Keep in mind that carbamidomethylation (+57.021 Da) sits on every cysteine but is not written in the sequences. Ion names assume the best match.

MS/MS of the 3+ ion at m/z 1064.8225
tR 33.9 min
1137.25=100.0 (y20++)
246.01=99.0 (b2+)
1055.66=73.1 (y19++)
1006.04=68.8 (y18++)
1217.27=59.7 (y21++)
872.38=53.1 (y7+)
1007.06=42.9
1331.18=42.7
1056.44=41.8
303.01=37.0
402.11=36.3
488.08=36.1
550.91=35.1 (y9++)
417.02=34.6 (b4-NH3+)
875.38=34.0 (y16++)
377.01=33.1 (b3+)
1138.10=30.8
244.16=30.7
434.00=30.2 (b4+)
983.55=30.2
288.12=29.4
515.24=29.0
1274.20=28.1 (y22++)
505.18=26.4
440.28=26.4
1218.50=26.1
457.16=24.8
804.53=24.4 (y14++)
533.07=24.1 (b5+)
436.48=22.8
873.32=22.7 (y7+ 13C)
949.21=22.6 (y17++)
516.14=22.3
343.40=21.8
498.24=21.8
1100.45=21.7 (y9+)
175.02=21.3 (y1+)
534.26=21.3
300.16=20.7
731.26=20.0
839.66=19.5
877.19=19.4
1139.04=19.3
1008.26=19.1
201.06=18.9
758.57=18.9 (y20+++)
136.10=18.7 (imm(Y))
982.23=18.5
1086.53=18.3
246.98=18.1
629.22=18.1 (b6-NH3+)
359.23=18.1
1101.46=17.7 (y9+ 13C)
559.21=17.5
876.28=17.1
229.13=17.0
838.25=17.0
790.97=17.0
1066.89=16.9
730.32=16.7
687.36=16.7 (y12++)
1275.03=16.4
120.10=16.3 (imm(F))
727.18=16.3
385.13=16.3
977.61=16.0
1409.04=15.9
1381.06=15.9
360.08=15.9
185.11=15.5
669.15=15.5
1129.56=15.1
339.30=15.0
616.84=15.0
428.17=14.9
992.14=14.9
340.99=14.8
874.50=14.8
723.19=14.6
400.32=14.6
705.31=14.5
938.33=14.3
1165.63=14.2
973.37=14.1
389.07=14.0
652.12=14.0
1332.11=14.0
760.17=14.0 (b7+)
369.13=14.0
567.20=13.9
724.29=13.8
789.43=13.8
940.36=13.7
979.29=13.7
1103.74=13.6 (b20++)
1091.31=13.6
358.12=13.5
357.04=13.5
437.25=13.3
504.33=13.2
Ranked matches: {"MNMGVLNCYVNFAAFSTGDLDSVPERER": 0.99}
Calculated mass: 3191.4474 Da
Cleavages seen: 17 of 27
From protein: FI01414p (Mtr3, Q9VW53)
Position in protein: 91-118
Protein's organism: Drosophila melanogaster
Neutral mass: 3191.446 Da

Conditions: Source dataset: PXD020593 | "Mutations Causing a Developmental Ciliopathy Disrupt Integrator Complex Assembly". Species listed for the study: Drosophila melanogaster and Homo sapiens. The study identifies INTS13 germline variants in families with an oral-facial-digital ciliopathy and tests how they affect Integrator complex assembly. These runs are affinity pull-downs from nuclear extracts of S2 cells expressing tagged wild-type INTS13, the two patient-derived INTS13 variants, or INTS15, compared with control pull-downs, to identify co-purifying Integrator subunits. Experimental condition: strain: S2. The proteins were cleaved with trypsin. Source instrument: Orbitrap Fusion. Fragment m/z values are accurate only to about 0.5.